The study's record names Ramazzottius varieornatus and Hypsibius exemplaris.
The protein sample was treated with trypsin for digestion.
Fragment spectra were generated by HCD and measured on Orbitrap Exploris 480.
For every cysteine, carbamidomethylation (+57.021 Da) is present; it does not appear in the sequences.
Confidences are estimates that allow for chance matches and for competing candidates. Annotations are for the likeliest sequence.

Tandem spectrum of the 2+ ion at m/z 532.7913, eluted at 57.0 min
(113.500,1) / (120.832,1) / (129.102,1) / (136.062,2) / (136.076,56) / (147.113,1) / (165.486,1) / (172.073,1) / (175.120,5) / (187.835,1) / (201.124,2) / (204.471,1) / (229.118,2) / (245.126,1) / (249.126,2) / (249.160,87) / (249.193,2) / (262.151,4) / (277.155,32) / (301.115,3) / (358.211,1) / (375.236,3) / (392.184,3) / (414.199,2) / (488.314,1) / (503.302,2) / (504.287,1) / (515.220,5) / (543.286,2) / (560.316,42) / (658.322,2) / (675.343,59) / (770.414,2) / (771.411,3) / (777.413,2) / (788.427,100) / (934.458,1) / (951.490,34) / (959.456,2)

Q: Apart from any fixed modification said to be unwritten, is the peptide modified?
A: None.

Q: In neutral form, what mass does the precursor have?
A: 1063.568 Da, from (m/z − 1.00728) × 2.

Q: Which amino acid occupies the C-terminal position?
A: Residue: arginine (R).

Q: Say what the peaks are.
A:
mz,ion
175.120,y1
262.151,y2
375.236,y3
560.316,y5
675.343,y6
788.427,y7
951.490,y8
277.155,b2
245.126,y2-NH3
358.211,y3-NH3
543.286,y5-NH3
658.322,y6-NH3
770.414,y7-H2O
934.458,y8-NH3
249.160,a2
201.124,internal IS
229.118,internal ID
301.115,internal DGQ
392.184,internal YID
414.199,internal IDGQ
136.076,Y immonium

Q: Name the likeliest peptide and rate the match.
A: IYIDGQISR, 99%

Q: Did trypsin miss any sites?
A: No missed sites.